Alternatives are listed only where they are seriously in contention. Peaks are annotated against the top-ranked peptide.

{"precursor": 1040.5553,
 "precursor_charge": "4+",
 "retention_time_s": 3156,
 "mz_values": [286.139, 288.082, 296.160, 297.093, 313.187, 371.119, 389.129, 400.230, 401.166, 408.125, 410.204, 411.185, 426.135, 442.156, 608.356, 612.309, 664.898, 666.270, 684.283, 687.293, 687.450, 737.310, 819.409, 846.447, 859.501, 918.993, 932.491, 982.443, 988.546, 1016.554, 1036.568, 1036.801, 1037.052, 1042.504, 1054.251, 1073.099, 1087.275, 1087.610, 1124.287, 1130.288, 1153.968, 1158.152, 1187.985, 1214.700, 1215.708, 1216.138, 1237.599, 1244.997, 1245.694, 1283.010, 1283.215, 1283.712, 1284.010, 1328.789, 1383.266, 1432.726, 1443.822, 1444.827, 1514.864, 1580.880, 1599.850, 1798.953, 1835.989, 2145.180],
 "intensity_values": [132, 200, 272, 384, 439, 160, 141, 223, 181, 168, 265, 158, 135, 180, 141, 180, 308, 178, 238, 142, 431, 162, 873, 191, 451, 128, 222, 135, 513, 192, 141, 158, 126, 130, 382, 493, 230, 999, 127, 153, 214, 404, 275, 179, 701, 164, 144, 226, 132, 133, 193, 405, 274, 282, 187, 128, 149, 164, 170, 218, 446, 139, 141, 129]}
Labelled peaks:
687.450	y6
859.501	y8 +GD
988.546	y9 +E
1087.610	y10 +V
1215.708	y11 +K
608.356	y11 2+
1328.789	y12 +I
664.898	y12 2+
1443.822	y13 +D
1514.864	y14 +A
1835.989	y17 +SYA
2145.180	y20 +PVI
1073.099	y20 2+
1158.152	y22 2+ +GL
1214.700	y23 2+ +L
1283.215	y24 2+ +H
1383.266	y26 2+ +AE
1580.880	y30 2+
1054.251	y30 3+
1087.275	y31 3+ +V
1283.010	y37 3+
313.187	b3 +QAI
296.160	b3-NH3
410.204	b4-H2O
411.185	b4-NH3
684.283	b7-NH3
982.443	b10-NH3
286.139	IDG internal
288.082	DGD internal
389.129	DGDT internal
401.166	IDGD internal
1283.712	y24 2+ M+1
1444.827	y13 M+1
Rank 1: QAIDGDTAQVGPQIAEHLGLPVISYAADIKVEGDSVVVKR
Match confidence: 0.90
PTMs: none; Elemental formula: C183H300N50O60; Theoretical neutral mass: 4158.1961 Da; Precursor error: -1.0 ppm; Share of listed intensity explained: 60%; Cleavages seen: 17 of 39; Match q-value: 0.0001; Source protein: Electron transfer flavoprotein small subunit (carD, C7G574); Species: Roseburia intestinalis; Observed mass: 4158.192 Da

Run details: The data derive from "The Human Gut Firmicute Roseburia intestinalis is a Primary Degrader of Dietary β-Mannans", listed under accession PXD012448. The sample originates from Roseburia intestinalis L1-82. Sample details: strain: L1-82; genome: PRJNA30005; medium: YCFA with 0.5% glucose; time: mid-exponential phase. Enzyme used for proteolysis: trypsin. Instrument used: Q Exactive. Fragmentation used: HCD.